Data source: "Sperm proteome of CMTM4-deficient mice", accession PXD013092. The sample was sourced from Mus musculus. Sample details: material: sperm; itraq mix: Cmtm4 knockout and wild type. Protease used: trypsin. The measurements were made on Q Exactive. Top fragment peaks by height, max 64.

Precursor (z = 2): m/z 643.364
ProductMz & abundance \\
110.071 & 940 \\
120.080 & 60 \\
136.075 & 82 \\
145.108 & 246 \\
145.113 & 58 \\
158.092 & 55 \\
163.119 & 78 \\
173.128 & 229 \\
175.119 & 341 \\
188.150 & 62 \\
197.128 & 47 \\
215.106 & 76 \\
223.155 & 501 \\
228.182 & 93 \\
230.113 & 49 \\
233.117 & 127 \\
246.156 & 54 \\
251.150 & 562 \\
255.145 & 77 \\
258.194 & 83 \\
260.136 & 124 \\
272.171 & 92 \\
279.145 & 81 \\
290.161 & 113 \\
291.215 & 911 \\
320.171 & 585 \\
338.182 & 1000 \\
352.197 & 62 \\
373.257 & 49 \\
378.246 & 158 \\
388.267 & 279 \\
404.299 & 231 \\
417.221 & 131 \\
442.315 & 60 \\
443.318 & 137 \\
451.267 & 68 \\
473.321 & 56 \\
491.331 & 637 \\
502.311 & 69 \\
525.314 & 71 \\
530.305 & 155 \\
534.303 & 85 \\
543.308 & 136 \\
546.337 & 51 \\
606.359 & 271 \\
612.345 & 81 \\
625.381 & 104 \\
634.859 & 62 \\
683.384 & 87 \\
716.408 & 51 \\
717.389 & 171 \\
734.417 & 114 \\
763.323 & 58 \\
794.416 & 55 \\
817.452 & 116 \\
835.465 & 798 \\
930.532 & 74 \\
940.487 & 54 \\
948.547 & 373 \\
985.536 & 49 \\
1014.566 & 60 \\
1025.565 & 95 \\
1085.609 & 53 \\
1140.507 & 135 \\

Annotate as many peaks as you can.
291.215 is y1, 404.299 is y2, 491.331 is y3, 606.359 is y4, 734.417 is y5, 835.465 is y6, 948.547 is y7, 1085.609 is y8, 543.308 is y8^2+, 338.182 is b3, 451.267 is b4, 473.321 is y3-H2O, 716.408 is y5-H2O, 717.389 is y5-NH3, 817.452 is y6-H2O, 930.532 is y7-H2O, 320.171 is b3-H2O, 534.303 is b5-H2O, 173.128 is a2, 223.155 is IH-CO internal, 230.113 is TQ internal, 251.150 is IH internal, 352.197 is HLT internal, 110.071 is immonium H, 145.108 is tag ion

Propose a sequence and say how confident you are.
#1 SIHLTQDSLK(itraq4) [99%]

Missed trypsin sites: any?
Missed sites: 0.